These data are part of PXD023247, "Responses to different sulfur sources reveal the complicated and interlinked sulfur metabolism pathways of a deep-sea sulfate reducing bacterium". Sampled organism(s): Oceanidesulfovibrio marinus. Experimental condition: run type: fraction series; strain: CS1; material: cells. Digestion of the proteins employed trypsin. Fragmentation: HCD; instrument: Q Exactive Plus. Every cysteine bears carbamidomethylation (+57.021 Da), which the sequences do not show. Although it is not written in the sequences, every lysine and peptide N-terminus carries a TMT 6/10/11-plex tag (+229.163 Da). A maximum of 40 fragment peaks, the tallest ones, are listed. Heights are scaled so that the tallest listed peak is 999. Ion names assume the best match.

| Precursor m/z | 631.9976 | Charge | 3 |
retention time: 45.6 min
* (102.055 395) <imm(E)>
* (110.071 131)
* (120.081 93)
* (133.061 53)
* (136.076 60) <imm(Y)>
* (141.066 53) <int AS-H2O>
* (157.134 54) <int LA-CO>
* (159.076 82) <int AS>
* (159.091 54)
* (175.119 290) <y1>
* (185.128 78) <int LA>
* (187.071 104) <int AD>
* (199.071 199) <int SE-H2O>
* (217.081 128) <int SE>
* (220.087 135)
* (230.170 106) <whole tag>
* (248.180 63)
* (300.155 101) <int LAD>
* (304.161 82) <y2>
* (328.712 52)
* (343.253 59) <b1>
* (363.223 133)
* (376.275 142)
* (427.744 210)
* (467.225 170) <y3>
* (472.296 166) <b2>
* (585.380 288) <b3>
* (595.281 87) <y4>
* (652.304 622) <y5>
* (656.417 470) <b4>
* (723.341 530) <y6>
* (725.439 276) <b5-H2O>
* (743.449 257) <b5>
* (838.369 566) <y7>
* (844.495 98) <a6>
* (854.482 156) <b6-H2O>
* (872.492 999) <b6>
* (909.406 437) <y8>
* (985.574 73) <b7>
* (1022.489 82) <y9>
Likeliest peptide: LELASELADAGQYER
Confidence in the match: almost certain, 99%
Chemical formula: C79[13C]4H133N20[15N]O29
Backbone bonds with an ion: 14 of 14
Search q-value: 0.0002
Observed mass: 1892.971 Da